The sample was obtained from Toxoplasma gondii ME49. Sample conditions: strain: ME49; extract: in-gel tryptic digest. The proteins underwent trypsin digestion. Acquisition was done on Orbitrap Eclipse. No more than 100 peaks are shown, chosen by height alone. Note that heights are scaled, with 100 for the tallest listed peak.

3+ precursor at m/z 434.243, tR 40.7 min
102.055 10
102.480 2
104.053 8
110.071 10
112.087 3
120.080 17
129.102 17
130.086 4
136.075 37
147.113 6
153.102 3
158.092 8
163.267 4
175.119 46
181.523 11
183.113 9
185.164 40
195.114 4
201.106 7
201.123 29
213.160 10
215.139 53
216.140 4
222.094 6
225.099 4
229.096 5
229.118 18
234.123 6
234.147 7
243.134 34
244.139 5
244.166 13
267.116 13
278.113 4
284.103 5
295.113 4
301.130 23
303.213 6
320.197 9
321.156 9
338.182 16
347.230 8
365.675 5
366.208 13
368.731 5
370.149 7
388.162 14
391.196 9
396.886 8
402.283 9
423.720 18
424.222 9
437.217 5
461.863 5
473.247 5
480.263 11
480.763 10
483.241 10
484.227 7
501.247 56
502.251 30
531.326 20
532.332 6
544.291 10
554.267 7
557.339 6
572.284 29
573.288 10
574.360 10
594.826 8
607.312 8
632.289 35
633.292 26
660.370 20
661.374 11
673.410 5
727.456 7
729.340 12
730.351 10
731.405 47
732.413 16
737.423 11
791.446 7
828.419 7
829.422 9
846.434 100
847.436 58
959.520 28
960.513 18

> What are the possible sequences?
{"LEVIDAEEVKR": "high, 99%"}

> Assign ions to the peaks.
{"102.06": "Imm-E", "112.09": "Imm-R-NH3", "158.09": "y1-NH3", "175.12": "y1", "215.14": "a2", "216.14": "a2 isotope", "243.13": "b2", "244.14": "b2 isotope", "303.21": "y2", "366.21": "y6 2+", "402.28": "y3", "423.72": "y7 2+", "424.22": "y7 2+ isotope", "480.26": "y8 2+", "480.76": "y8 2+ isotope", "531.33": "y4", "532.33": "y4 isotope", "660.37": "y5", "661.37": "y5 isotope", "731.41": "y6", "732.41": "y6 isotope", "828.42": "y7-H2O", "846.43": "y7", "847.44": "y7 isotope", "959.52": "y8"}

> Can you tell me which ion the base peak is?
Peak at m/z 846.434, assigned y7: the last 7 residues (DAEEVKR), charge 1+.